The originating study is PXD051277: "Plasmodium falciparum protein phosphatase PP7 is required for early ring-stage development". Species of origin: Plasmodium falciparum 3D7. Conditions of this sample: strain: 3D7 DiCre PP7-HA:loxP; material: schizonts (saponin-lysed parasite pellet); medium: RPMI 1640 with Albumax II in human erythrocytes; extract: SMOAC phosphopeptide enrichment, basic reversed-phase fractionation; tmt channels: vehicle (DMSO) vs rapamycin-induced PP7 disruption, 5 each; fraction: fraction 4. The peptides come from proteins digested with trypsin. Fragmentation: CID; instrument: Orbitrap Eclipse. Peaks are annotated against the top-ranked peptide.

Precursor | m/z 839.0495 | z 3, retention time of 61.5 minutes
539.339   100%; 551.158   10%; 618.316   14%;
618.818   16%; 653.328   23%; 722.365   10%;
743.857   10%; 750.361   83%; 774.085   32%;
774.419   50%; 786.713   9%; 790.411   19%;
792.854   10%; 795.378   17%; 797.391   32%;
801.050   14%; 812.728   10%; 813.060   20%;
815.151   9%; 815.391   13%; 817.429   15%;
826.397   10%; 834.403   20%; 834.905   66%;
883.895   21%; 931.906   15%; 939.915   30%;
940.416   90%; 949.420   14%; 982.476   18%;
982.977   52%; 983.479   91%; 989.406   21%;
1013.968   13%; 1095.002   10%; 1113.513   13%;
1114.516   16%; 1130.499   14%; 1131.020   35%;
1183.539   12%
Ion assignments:
- y2, 539.339
- b4, 750.361
- b13-H3PO4^2, 939.915
- y11-H3PO4^2, 834.403
- y7^2 isotope, 618.818
- b7 isotope, 1114.516
- y4, 817.429
- y7^2, 618.316
- b7, 1113.513
- a4, 722.365
Sequence: (tmt)-YNNEPHES(ph)FRDYDYK(tmt)
Match confidence: probable, 90%
Lower-ranked matches: n/a
PTMs: a TMT 6/10/11-plex tag on the N-terminus, phosphorylation on S8 and a TMT 6/10/11-plex tag on K15 | Theoretical neutral mass: 2514.1259 Da | Matched intensity: 29% | Cleavages seen: 5 of 14 | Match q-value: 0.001 | Protein: Protein serine/threonine kinase-1 (PF3D7_1445400, Q8IL19) | Residues: 101-115 | Organism: Plasmodium falciparum | Observed mass: 2514.127 Da | Order not fixed by the main ion series: Y1-E4, P5-E7, F9-D11, Y12-D13, Y14-K15